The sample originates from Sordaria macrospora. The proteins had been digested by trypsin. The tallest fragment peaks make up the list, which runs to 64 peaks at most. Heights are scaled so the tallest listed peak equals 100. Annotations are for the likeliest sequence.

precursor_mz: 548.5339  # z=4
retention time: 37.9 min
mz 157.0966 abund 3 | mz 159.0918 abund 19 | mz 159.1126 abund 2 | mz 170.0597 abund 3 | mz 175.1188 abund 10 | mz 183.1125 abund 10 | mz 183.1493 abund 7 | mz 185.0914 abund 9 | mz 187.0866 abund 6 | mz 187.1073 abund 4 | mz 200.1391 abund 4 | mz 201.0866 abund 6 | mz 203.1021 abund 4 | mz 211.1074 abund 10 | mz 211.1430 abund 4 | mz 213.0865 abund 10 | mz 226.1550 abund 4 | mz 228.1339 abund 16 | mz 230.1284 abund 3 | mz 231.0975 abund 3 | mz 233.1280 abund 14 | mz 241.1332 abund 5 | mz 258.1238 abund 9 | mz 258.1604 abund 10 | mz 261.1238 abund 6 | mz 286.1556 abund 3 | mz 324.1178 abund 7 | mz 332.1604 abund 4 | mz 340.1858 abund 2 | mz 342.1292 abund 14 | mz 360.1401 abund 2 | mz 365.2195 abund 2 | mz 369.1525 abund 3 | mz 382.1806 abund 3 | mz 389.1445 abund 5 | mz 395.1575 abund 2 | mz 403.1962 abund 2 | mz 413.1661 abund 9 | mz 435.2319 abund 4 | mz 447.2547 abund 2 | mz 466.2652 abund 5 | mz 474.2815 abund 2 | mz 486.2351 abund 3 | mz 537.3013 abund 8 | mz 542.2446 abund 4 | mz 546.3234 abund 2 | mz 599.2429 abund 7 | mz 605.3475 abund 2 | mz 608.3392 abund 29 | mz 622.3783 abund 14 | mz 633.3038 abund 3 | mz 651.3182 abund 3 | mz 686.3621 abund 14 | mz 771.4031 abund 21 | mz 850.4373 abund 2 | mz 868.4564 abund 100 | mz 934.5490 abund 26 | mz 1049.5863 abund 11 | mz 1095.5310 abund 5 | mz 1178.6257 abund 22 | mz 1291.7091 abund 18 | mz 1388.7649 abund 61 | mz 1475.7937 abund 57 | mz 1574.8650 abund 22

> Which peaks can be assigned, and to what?
175.1188 (y1) | 622.3783 (y5) | 1049.5863 (y9) | 1178.6257 (y10) | 1291.7091 (y11) | 1388.7649 (y12) | 1475.7937 (y13) | 1574.8650 (y14) | 231.0975 (b2) | 360.1401 (b3) | 605.3475 (y5-NH3) | 213.0865 (b2-H2O) | 342.1292 (b3-H2O) | 413.1661 (b4-H2O) | 599.2429 (b5-H2O) | 203.1021 (a2) | 157.0966 (internal-SP-CO) | 159.1126 (internal-VS-CO) | 183.1493 (internal-PI-CO) | 185.0914 (internal-SP) | 187.1073 (internal-VS) | 201.0866 (internal-EA) | 211.1430 (internal-PI) | 226.1550 (internal-PK) | 230.1284 (internal-AW-CO) | 258.1238 (internal-AW) | 258.1604 (internal-WV-CO) | 286.1556 (internal-WV) | 340.1858 (internal-PIE) | 486.2351 (internal-EAWV) | 542.2446 (internal-PIEDS) | 159.0918 (W immonium)

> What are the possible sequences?
ETEAWVSPIEDSPKPPPRR
P(correct): 0.99

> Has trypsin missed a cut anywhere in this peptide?
1; cleavage was missed after R18.